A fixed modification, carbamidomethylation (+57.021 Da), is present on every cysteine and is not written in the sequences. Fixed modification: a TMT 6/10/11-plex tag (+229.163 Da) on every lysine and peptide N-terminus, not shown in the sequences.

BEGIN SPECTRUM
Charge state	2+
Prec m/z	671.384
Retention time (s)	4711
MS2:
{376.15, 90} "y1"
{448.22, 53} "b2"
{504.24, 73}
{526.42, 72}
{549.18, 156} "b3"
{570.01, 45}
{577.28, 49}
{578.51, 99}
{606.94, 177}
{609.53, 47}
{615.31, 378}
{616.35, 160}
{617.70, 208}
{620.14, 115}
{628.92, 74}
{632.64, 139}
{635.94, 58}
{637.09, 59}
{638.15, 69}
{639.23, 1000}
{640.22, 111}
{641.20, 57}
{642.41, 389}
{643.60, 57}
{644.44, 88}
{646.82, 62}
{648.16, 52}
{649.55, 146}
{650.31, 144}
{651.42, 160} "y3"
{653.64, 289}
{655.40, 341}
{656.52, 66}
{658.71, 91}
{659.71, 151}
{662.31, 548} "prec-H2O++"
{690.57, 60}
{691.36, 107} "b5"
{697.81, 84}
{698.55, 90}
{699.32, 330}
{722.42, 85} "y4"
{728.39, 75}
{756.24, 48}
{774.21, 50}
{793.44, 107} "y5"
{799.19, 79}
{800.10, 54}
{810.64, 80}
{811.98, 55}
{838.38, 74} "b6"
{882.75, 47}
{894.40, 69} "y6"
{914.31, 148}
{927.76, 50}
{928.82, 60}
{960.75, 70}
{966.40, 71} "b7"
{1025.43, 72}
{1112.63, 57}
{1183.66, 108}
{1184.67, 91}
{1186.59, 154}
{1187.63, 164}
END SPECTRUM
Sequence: SMTAAFQK (confidence 99%)
Elemental formula: C54[13C]8H102N12[15N]2O16S
Bonds covered: 6 of 7
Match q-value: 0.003
Precursor neutral mass: 1340.753 Da
Termini: one end was not made by the enzyme
Order not shown by the fragments: S1-M2

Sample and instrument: Organism of origin: Paratrimastix pyriformis. Recorded for this sample: material: cells; tmt channels: differential centrifugation subcellular fractions (LOPIT). The protein sample was treated with trypsin for digestion. Tandem mass spectra were obtained on Orbitrap Fusion by means of CID fragmentation. Fragment masses are of low resolution, good to about 0.5 m/z.